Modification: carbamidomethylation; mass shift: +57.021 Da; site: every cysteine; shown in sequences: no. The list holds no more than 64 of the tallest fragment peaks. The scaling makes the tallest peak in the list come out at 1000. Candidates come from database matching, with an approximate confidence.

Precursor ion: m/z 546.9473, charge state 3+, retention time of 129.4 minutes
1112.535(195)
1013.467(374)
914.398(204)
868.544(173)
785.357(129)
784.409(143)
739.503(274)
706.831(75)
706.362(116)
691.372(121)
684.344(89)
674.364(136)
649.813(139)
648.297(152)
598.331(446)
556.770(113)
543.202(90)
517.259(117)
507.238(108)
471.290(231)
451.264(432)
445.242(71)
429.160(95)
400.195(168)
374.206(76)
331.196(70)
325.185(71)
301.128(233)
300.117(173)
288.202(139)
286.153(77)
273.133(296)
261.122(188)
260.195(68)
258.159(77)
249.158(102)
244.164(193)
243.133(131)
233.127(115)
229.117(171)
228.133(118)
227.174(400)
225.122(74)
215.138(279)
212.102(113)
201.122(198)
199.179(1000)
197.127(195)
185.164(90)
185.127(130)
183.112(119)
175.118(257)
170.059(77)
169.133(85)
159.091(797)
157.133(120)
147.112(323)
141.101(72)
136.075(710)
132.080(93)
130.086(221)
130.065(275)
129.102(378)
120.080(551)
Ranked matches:
- LLNWVVEHMGESPK: 99%
Molecular formula: C74H115N19O21S; Monoisotopic mass: 1637.8236 Da; Precursor mass error: -2.1 ppm; Intensity explained: 40%; Bond coverage: 11 of 13; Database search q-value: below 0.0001; Taxon: Sparus aurata; Order not fixed by the main ion series: G10-E11
Peak labels: 199.179 (a2); 159.091 (imm. W); 227.174 (b2); 129.102 (y1-H2O); 1013.467 (y9); 147.112 (y1); 130.086 (y1-NH3); 914.398 (y8); 1112.535 (y10); 244.164 (y2); 400.195 (internal NWV); 648.297 (y6); 649.813 (y11^2+); 785.357 (y7); 517.259 (y5); 556.770 (y10^2+); 507.238 (y9^2+); 706.831 (y12^2+); 331.196 (y3)

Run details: Sample species: Sparus aurata. Sample details: material: skin mucus; treatment: hypoxia. Proteins were digested with trypsin. Mass spectrometer used: Q Exactive.